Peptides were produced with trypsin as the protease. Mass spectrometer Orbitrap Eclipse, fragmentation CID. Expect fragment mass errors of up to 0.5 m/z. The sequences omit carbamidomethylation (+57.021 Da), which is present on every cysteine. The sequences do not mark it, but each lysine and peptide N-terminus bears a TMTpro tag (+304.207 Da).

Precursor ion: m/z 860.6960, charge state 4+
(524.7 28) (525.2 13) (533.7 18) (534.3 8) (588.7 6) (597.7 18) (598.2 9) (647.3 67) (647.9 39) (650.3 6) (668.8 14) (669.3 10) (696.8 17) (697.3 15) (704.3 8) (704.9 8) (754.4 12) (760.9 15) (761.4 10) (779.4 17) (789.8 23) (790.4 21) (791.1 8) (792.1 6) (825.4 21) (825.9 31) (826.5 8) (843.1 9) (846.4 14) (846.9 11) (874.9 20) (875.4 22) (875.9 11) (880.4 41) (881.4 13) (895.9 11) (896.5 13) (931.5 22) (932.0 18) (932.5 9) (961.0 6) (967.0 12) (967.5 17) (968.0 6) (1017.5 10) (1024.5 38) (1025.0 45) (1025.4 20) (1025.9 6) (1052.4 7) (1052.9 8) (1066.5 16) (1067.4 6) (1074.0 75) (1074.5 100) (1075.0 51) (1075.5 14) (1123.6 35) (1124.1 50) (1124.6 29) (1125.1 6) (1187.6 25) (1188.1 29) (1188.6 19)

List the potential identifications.
- DTEETWQVVDALVEIADATGHTPAQVALR (prob. 0.99)

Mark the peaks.
754.4 → y7
704.3 → y14 2+
760.9 → y15 2+
825.9 → y16 2+
874.9 → y17 2+
931.5 → y18 2+
967.0 → y19 2+
1025.0 → y20 2+
1074.5 → y21 2+
1124.1 → y22 2+
650.3 → b3
779.4 → b4
880.4 → b5
1066.5 → b6
1052.9 → b16 2+
881.4 → b5 M+1
1067.4 → b6 M+1

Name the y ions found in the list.
y7, y14, y15, y16, y17, y18, y19, y20, y21 and y22.

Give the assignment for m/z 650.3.
What appears at m/z 650.3 is b3, namely the first 3 residues (DTE), charge 1+.

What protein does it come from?
L-fuco-beta-pyranose dehydrogenase (KY5_6304c, A0A291QIB2), residues 237 to 265.

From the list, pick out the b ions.
b3, b4, b5, b6 and b16.